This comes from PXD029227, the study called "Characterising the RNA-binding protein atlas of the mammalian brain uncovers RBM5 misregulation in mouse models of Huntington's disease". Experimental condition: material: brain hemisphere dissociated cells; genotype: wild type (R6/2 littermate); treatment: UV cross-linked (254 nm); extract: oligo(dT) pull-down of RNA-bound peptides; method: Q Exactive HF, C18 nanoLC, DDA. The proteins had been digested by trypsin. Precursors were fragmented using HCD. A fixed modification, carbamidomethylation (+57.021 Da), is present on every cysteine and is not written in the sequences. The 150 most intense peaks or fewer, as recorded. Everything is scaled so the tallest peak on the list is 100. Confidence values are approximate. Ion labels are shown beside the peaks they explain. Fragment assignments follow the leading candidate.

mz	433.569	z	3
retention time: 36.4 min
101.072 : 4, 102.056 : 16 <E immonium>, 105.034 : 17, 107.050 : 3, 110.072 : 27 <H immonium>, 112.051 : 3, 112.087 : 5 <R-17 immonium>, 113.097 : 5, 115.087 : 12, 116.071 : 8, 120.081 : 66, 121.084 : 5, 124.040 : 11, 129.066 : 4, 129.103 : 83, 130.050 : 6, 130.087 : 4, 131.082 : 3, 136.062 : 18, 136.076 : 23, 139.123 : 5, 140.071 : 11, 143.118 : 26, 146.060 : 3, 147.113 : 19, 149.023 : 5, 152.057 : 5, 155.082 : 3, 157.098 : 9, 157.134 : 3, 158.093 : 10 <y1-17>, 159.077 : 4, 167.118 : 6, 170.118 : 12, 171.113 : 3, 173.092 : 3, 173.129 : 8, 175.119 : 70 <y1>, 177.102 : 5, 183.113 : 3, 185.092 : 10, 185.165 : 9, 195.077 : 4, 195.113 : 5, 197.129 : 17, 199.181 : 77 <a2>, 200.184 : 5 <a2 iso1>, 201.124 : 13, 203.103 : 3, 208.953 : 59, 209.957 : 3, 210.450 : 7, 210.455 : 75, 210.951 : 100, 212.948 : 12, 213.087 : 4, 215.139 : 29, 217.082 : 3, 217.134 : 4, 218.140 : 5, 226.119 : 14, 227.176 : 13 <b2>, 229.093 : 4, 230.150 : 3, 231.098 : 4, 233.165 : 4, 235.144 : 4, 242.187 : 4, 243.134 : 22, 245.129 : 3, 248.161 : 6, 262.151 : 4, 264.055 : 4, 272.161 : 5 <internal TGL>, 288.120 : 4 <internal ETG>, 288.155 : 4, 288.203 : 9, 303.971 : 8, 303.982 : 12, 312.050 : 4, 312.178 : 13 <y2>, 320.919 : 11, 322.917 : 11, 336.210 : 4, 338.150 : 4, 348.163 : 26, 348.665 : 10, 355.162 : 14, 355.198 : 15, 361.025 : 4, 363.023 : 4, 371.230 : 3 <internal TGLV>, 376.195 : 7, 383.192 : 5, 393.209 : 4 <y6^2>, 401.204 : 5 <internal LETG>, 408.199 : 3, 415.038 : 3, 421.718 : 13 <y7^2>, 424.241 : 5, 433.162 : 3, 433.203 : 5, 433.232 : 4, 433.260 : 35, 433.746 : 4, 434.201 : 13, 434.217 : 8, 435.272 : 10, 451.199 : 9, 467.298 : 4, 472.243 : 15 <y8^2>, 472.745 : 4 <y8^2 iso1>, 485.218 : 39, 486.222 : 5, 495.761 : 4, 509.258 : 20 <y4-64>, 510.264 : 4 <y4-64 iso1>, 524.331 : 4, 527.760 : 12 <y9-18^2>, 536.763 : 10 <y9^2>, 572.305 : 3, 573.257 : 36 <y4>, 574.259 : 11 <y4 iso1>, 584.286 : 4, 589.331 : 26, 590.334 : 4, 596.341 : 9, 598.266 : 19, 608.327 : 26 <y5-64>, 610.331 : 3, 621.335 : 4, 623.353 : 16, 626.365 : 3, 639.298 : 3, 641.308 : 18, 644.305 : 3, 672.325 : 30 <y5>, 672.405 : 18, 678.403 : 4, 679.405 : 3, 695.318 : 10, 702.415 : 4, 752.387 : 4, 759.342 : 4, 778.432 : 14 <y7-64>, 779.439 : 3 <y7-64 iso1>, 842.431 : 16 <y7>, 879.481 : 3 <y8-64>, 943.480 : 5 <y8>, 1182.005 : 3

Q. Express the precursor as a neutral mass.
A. That works out to 1297.685 Da: (m/z − 1.00728) × 3.

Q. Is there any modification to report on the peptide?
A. Yes, record oxidation on M9.

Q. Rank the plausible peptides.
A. LLETGLVNM[+15.9949]HR
P(correct): 0.99

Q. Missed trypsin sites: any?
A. It has none.